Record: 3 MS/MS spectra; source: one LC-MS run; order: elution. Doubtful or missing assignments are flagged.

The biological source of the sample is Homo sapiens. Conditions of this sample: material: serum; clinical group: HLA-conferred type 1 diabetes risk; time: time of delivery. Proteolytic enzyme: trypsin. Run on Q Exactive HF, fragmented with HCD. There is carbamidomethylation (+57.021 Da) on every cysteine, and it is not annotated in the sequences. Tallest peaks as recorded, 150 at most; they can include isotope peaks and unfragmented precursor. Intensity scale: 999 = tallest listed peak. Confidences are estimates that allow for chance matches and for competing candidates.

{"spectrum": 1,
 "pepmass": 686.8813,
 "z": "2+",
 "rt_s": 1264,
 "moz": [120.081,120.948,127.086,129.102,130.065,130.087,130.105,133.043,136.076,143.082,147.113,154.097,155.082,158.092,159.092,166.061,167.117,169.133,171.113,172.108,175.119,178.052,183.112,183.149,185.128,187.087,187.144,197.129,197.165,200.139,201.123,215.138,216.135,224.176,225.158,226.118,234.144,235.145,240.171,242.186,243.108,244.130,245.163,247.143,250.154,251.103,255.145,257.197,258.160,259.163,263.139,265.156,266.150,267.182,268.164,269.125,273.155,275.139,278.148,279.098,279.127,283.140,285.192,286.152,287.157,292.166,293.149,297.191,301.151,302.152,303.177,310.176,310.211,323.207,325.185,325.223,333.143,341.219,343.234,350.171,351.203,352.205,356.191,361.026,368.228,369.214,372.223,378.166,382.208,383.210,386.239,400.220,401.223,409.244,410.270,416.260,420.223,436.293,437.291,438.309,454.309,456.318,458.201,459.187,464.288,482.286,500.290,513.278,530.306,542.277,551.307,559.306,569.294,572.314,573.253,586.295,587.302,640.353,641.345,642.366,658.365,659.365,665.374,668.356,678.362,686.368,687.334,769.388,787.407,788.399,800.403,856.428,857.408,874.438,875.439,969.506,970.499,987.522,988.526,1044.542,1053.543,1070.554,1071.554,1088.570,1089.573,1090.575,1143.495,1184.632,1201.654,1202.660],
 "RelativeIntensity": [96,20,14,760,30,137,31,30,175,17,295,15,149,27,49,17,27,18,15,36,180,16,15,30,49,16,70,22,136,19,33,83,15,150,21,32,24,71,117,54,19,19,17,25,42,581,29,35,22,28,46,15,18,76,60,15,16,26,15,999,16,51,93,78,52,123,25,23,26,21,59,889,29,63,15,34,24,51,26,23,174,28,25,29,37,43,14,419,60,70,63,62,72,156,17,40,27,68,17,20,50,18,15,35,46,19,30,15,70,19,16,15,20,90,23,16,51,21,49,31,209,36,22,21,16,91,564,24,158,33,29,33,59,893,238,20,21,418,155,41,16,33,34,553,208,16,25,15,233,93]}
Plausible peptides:
#1 (+43.01)-KLTISEQNIQR, 0.80
#2 K(+43.01)LTISEQNIQR, 0.10
The peaks do not settle the modification site.
Labelled peaks for the first candidate: 158.092 -> y1-17; 172.108 -> b1; 175.119 -> y1; 257.197 -> a2; 267.182 -> b2-18; 268.164 -> b2-17; 285.192 -> b2; 286.152 -> y2-17; 303.177 -> y2; 356.191 -> int(QNI); 368.228 -> b3-18; 369.214 -> b3-17; 386.239 -> b3; 416.260 -> y3; 459.187 -> int(SEQN); 513.278 -> y4-17; 530.306 -> y4; 658.365 -> y5; 659.365 -> y5 iso1; 678.362 -> precursor-17^2; 787.407 -> y6; 856.428 -> y7-18; 857.408 -> y7-17; 874.438 -> y7; 875.439 -> y7 iso1; 969.506 -> y8-18; 970.499 -> y8-17; 987.522 -> y8; 988.526 -> y8 iso1; 1070.554 -> y9-18; 1071.554 -> y9-18 iso1; 1088.570 -> y9; 1089.573 -> y9 iso1; 1090.575 -> y9 iso2; 1184.632 -> y10-17; 1201.654 -> y10; 1202.660 -> y10 iso1

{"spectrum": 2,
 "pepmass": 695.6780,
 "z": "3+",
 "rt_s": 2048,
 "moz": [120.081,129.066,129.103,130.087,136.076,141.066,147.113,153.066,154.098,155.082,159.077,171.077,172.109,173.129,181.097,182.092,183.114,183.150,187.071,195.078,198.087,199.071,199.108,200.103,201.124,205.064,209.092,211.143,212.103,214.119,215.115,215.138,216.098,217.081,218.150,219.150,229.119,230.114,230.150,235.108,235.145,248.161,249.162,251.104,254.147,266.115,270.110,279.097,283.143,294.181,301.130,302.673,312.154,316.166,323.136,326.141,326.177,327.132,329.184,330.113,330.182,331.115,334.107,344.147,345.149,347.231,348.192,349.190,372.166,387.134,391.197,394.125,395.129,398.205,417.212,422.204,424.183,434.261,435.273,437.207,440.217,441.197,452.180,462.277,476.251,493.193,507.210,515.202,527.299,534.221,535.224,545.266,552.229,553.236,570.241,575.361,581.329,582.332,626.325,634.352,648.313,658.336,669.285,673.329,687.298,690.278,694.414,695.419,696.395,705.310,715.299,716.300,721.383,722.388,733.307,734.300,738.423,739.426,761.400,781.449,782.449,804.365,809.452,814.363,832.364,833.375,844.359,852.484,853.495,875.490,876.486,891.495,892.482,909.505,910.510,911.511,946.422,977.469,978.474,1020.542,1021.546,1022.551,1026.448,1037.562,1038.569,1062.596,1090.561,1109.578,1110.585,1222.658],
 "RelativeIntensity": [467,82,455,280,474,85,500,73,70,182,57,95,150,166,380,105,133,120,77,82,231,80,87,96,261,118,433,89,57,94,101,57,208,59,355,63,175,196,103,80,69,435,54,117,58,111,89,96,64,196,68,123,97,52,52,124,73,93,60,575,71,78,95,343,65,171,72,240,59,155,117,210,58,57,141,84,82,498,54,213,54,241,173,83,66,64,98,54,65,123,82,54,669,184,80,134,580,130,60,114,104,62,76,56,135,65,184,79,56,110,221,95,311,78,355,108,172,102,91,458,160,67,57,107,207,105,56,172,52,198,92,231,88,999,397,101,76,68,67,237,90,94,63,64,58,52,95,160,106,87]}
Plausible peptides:
#1 QAM(+15.99)GELSELSFHYLIMAK as its M+1 isotope, 0.99
Labelled peaks: 120.081 -> imm(F); 129.103 -> y1-18; 130.087 -> y1-17; 136.076 -> imm(Y); 147.113 -> y1; 172.109 -> a2; 182.092 -> b2-18; 200.103 -> b2; 201.124 -> y2-17; 218.150 -> y2; 283.143 -> b3-64; 330.113 -> b3-17; 330.182 -> int(LSF-18); 331.115 -> b3-17 iso1; 334.107 -> int(M(+15.99)GE); 348.192 -> int(LSF); 349.190 -> y3; 372.166 -> int(SFH); 387.134 -> b4-17; 462.277 -> y4; 515.202 -> b5-18; 527.299 -> int(HYLI); 575.361 -> y5; 715.299 -> b7-18; 716.300 -> b7-18 iso1; 733.307 -> b7; 738.423 -> y6; 739.426 -> y6 iso1; 844.359 -> b8-18; 875.490 -> y7; 876.486 -> y7 iso1; 1022.551 -> y8; 1109.578 -> y9; 1110.585 -> y9 iso1; 1222.658 -> y10

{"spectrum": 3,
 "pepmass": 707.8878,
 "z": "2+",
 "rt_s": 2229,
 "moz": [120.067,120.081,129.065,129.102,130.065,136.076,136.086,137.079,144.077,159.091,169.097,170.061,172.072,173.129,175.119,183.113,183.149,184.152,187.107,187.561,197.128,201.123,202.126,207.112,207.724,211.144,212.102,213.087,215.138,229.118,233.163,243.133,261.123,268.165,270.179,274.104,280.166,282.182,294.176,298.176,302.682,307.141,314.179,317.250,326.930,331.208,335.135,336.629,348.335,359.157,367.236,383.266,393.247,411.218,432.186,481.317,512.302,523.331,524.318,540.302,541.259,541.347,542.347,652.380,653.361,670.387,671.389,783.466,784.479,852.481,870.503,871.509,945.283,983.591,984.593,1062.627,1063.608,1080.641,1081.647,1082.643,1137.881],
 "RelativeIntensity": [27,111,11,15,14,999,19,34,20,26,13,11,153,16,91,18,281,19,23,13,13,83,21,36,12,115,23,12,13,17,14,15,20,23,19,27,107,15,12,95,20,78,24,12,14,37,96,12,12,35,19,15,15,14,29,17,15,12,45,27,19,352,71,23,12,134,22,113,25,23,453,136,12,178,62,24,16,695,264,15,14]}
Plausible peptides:
#1 (+43.01)-GAYPLSIEPIGVR, 0.85
Labelled peaks: 136.076 -> imm(Y); 137.079 -> imm(Y) iso1; 144.077 -> a2; 172.072 -> b2; 173.129 -> int(LS-28); 175.119 -> y1; 183.113 -> int(LS-18); 183.149 -> int(PL-28); 184.152 -> int(PL-28) iso1; 201.123 -> int(LS); 202.126 -> int(LS) iso1; 211.144 -> int(PL); 215.138 -> int(IE-28); 243.133 -> int(IE); 261.123 -> int(YP); 268.165 -> int(PIG); 270.179 -> int(IGV); 280.166 -> int(PLS-18); 298.176 -> int(PLS); 307.141 -> a3; 314.179 -> y3-17; 331.208 -> y3; 335.135 -> b3; 367.236 -> int(PIGV); 432.186 -> b4; 524.318 -> y5-17; 540.302 -> int(PLSIE); 541.347 -> y5; 542.347 -> y5 iso1; 652.380 -> y6-18; 653.361 -> y6-17; 670.387 -> y6; 671.389 -> y6 iso1; 783.466 -> y7; 870.503 -> y8; 871.509 -> y8 iso1; 983.591 -> y9; 984.593 -> y9 iso1; 1062.627 -> y10-18; 1063.608 -> y10-17; 1080.641 -> y10; 1081.647 -> y10 iso1; 1082.643 -> y10 iso2